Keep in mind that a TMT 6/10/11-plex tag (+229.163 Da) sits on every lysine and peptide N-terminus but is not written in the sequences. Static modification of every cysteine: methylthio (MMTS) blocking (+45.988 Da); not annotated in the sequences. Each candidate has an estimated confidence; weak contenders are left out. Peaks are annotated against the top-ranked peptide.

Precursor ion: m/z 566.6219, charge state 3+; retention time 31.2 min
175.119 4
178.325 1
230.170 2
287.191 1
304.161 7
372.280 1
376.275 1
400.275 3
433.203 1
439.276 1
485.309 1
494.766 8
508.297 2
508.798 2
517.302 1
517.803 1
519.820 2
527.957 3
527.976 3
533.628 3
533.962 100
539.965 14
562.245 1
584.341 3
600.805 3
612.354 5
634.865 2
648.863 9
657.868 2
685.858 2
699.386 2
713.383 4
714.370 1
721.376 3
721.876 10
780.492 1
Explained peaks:
y1 +R	175.12
y2 +E	304.16
y3 +E	433.20
y4 +E	562.25
b1 +G	287.19
b2 +L	400.28
b4 +PD	612.35
b5(2+) +K	485.31
y6-H3PO4(2+)	494.77
y8-H3PO4(2+)	600.81
b6-H3PO4(2+)	519.82
b7-H3PO4(2+)	584.34
b8-H3PO4(2+)	648.86
b9-H3PO4(2+)	713.38
a2	372.28
parent-H3PO4(3+)	533.96
tag ion	230.17
Leading candidate: GLPDKS(+79.97)EEER
Match probability: 0.99
Calculated monoisotopic mass: 1696.8439 Da; Intensity explained: 74%; Cleavages seen: 8 of 9; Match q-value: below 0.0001; Protein match: Voltage-dependent L-type calcium channel subunit alpha-1S (Cacna1s, Q02789); Protein positions: 689-698

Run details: Derived from Mus musculus. Enzyme used for proteolysis: trypsin. The instrument was Orbitrap Fusion Lumos.